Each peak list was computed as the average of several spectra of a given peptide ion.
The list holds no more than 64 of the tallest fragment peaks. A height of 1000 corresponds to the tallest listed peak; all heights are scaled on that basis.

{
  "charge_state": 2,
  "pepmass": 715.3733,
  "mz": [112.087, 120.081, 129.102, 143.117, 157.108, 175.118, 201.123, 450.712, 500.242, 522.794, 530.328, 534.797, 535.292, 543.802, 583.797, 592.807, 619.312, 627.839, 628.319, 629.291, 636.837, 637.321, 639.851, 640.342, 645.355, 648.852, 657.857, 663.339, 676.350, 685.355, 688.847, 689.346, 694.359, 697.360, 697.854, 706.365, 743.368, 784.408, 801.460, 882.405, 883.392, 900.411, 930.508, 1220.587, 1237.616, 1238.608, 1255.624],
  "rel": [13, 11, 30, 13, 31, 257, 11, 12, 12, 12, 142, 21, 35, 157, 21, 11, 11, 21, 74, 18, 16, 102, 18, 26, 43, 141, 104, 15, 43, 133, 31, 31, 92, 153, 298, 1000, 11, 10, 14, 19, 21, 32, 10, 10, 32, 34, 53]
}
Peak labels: [(175.118, "y1 +R"), (530.328, "y4 +LLE"), (645.355, "y5 +D"), (801.460, "y6 +R"), (930.508, "y7 +E"), (543.802, "y8++ +R"), (657.857, "y10++ +ID"), (500.242, "b4"), (629.291, "b5 +E"), (900.411, "b7 +RD"), (450.712, "b7++"), (1255.624, "b10 +LLE"), (628.319, "b10++"), (157.108, "y1-H2O"), (534.797, "y8-H2O++"), (535.292, "y8-NH3++"), (592.807, "y9-NH3++"), (648.852, "y10-H2O++"), (882.405, "b7-H2O"), (883.392, "b7-NH3"), (1237.616, "b10-H2O"), (1238.608, "b10-NH3"), (619.312, "b10-H2O++"), (201.123, "a2"), (706.365, "precursor-H2O++"), (112.087, "imm. R-NH3")]
Ranking:
  DIDRERDLLER (confidence 99%)
Mods: none
Elemental formula: C58H100N20O22
Cleavages seen: 7 of 10
From protein: Bifunctional chorismate mutase/prephenate dehydratase (pheA, P0A9J8)
Residues: 48-58
Organism: Escherichia coli
Order not fixed by the main ion series: I2-D3, L8-E10

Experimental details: organism=Escherichia coli. The experiment used HCD for fragmentation.